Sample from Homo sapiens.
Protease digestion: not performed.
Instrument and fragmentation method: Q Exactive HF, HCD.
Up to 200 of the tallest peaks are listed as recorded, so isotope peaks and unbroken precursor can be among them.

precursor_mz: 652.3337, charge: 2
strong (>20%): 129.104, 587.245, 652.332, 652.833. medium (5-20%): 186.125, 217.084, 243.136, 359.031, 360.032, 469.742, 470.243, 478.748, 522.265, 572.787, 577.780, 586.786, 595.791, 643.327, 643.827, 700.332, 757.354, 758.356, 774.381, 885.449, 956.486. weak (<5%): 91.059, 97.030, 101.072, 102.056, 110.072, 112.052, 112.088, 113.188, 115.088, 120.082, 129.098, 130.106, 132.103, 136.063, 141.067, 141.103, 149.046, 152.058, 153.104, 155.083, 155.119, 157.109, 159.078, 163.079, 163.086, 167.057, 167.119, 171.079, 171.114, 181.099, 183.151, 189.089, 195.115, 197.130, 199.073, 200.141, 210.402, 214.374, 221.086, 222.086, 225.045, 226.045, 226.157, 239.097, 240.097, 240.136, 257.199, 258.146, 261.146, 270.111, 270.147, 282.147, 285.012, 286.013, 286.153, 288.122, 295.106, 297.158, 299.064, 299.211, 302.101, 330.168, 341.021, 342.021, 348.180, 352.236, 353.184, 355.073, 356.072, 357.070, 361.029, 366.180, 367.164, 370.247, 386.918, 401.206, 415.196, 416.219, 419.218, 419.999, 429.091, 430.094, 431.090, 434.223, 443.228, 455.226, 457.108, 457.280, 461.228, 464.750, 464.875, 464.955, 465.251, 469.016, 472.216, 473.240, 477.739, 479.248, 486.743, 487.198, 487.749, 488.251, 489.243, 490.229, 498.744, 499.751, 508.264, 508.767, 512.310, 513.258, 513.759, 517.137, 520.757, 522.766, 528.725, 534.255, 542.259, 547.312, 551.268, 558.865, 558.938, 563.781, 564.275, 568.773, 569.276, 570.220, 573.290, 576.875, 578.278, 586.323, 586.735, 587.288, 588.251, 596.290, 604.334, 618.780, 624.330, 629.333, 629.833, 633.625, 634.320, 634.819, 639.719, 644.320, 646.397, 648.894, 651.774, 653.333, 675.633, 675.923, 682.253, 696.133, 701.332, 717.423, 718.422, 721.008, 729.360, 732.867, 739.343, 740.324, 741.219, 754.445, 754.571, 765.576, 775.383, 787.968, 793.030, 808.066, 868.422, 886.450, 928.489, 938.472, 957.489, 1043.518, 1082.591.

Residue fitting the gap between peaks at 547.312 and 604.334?
The residue mass of glycine (G) is 57.021, which matches the gap of 57.022.

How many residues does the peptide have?
Peptide length = 12 residues.

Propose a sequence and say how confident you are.
REEGDLGKASEL
Posterior probability: 0.99

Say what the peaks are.
132.103,y1
261.146,y2
348.180,y3
419.218,y4
547.312,y5
604.334,y6
717.423,y7
286.153,b2
415.196,b3
472.216,b4
587.245,b5
700.332,b6
757.354,b7
885.449,b8
443.228,b8++
956.486,b9
478.748,b9++
1043.518,b10
522.265,b10++
586.786,b11++
243.136,y2-H2O
330.168,y3-H2O
401.206,y4-H2O
586.323,y6-H2O
570.220,b5-NH3
739.343,b7-H2O
740.324,b7-NH3
868.422,b8-NH3
434.223,b8-H2O++
938.472,b9-H2O
469.742,b9-H2O++
513.258,b10-H2O++
577.780,b11-H2O++
729.360,a7
928.489,a9
643.327,precursor-H2O++
652.332,precursor++
141.067,AS-H2O internal
159.078,AS internal
171.114,LG internal
186.125,GK internal
189.089,SE-CO internal
199.073,SE-H2O internal
200.141,KA internal
217.084,SE internal
270.111,ASE-H2O internal
288.122,ASE internal
299.211,LGK internal
302.101,EGD internal
370.247,LGKA internal
416.219,KASE internal
102.056,imm. E
112.088,imm. R-NH3
470.243,b9-H2O++ 13C
479.248,b9++ 13C
513.759,b10-H2O++ 13C
522.766,b10++ 13C
578.278,b11-H2O++ 13C
587.288,b11++ 13C
588.251,b5 13C
643.827,precursor-H2O++ 13C
644.320,precursor-H2O++ 13C2
652.833,precursor++ 13C
653.333,precursor++ 13C2
701.332,b6 13C
718.422,y7 13C
758.356,b7 13C
886.450,b8 13C
957.489,b9 13C

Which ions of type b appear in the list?
b2, b3, b4, b5, b6, b7, b8, b9, b10 and b11.